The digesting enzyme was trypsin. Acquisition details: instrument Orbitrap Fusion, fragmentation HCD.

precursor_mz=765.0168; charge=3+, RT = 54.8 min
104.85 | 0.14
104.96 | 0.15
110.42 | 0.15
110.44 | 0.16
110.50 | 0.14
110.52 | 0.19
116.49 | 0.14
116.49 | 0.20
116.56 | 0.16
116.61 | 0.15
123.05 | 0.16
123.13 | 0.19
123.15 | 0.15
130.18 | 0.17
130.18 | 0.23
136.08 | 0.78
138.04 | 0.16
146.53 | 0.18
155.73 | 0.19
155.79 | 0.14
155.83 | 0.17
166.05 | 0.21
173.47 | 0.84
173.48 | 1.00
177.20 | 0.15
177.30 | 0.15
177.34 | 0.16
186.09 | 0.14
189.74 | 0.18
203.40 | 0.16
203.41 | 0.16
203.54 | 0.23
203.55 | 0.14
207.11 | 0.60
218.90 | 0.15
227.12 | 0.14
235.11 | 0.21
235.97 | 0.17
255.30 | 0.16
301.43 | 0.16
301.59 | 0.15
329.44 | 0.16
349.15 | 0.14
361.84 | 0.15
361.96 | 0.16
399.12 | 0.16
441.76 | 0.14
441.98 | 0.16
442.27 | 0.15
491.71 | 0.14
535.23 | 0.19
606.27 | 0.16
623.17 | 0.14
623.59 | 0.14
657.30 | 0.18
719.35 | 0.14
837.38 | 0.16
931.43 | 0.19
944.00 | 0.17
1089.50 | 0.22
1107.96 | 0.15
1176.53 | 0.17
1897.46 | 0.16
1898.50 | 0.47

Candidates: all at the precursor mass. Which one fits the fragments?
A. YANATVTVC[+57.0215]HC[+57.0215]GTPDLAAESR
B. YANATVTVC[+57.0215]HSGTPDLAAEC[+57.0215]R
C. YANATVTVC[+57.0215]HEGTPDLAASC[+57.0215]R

Best fit: B

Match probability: 99%
Fragment assignments:
* 136.08 = imm. Y
* 207.11 = a2
* 235.11 = b2
* 349.15 = b3
* 535.23 = y4
* 606.27 = y5
* 657.30 = y12^2
* 719.35 = y6
* 837.38 = y15^2
* 931.43 = y8
* 1089.50 = y10
* 1176.53 = y11